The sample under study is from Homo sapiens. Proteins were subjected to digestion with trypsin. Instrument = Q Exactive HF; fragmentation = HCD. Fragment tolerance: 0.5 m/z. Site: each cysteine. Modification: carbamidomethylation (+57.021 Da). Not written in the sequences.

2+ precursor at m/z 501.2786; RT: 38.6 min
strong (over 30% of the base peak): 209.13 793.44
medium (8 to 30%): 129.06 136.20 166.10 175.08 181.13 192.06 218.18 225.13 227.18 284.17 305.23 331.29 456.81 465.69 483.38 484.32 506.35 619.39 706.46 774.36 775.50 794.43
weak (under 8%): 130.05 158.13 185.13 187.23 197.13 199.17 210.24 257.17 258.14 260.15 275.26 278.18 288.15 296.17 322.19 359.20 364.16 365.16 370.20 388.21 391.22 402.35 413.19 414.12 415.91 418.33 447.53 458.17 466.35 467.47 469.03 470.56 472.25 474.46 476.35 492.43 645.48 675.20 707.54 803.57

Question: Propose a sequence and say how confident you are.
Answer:
1. AHSSLALFR (0.99)

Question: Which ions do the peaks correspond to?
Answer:
158.13: y1-NH3
175.08: y1
181.13: a2
192.06: b4++ or b2-NH3
209.13: b2
278.18: b3-H2O
284.17: b6++
296.17: b3
305.23: y2-NH3
322.19: y2
418.33: y3-NH3
456.81: y8-H2O++
465.69: y8++
506.35: y4
619.39: y5
706.46: y6
707.54: y6 isotope
775.50: y7-H2O
793.44: y7
794.43: y7 isotope

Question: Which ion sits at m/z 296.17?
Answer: m/z 296.17, ion b3, the first 3 residues (AHS), charge 1+.